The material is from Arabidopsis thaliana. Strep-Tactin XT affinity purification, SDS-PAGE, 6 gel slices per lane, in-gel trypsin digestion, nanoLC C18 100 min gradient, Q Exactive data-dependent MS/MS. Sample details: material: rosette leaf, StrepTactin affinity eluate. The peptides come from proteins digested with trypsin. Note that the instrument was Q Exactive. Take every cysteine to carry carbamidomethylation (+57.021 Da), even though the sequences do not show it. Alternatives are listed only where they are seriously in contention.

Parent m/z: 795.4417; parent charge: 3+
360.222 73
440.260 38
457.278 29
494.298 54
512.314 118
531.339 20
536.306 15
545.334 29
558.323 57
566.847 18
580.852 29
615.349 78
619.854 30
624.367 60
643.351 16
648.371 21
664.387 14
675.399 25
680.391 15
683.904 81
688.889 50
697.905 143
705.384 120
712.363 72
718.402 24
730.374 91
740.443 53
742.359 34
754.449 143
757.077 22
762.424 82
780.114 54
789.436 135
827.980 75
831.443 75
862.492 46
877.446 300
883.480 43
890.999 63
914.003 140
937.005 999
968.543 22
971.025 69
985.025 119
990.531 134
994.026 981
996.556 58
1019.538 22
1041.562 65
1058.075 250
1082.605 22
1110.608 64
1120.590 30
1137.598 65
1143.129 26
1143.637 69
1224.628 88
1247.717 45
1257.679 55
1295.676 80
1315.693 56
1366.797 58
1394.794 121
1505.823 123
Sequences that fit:
1. VGLKNPNRPIASFIFS[+27.9949]GPTGVGK [very likely, 90%]
Modifications: formylation on S16
Elemental formula: C109H174N30O30
Explained intensity: 81%
Precursor neutral mass: 2383.303 Da
Order not fixed by the main ion series: G2-L3, P6-R8, P9-I10, P18-T19, V21-K23
Ion assignments:
360.222 73 y4
440.260 38 b8++
457.278 29 ?
494.298 54 ?
512.314 118 b5
531.339 20 ?
536.306 15 ?
545.334 29 b10++
558.323 57 y6
566.847 18 ?
580.852 29 b11++
615.349 78 y7
619.854 30 ?
624.367 60 b12++
643.351 16 ?
648.371 21 ?
664.387 14 ?
675.399 25 ?
680.391 15 ?
683.904 81 ?
688.889 50 b13-H2O++
697.905 143 b13++
705.384 120 ?
712.363 72 y8-H2O
718.402 24 ?
730.374 91 y8
740.443 53 ?
742.359 34 ?
754.449 143 b14++
757.077 22 ?
762.424 82 y22+++
780.114 54 ?
789.436 135 precursor-H2O+++
827.980 75 b15++
831.443 75 ?
862.492 46 b8-NH3
877.446 300 y9
883.480 43 ?
890.999 63 ?
914.003 140 b17++
937.005 999 y18++
968.543 22 ?
971.025 69 ?
985.025 119 y19-H2O++
990.531 134 y10
994.026 981 y19++
996.556 58 ?
1019.538 22 ?
1041.562 65 b20++
1058.075 250 y20++
1082.605 22 ?
1110.608 64 b22-H2O++
1120.590 30 ?
1137.598 65 y11
1143.129 26 y22++
1143.637 69 y22++ isotope
1224.628 88 y12
1247.717 45 b12
1257.679 55 ?
1295.676 80 y13
1315.693 56 ?
1366.797 58 a13
1394.794 121 b13
1505.823 123 y15